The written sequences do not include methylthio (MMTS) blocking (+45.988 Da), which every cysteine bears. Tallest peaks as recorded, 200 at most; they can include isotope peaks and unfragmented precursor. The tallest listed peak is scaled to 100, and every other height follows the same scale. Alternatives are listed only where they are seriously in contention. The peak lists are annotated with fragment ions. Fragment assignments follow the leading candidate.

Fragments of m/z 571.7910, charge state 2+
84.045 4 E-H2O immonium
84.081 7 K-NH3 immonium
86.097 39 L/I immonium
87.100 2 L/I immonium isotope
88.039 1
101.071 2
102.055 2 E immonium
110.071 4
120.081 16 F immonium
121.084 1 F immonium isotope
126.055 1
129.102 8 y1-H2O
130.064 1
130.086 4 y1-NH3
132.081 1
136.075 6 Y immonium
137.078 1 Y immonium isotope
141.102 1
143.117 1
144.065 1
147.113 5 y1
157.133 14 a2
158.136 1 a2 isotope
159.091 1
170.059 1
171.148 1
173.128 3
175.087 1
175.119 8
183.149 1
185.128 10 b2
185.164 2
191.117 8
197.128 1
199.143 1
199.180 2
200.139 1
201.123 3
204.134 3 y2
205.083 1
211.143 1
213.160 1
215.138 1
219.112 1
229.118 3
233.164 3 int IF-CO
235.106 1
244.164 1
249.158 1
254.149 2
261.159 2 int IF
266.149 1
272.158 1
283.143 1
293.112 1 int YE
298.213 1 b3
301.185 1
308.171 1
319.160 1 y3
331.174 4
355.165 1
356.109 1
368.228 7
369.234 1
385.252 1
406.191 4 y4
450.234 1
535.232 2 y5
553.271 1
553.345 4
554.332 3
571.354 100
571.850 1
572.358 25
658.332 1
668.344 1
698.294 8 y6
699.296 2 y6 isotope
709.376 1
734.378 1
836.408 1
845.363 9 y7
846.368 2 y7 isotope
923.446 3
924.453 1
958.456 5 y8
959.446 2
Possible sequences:
1. AIIFYESN[Deamidated]GK (confident, 99%)
Modifications: deamidation on N8 | Formula: C53H79N11O17 | Error: +1.7 ppm | Explained intensity: 42% | Backbone bonds with an ion: 8 of 9 | Protein's organism: Saccharomyces cerevisiae | Observed mass: 1141.567 Da | Order not shown by the fragments: A1-I2

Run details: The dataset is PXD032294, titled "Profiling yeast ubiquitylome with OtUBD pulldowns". This one is from Saccharomyces cerevisiae. The peptides result from digestion with trypsin. Note that the instrument was Q Exactive.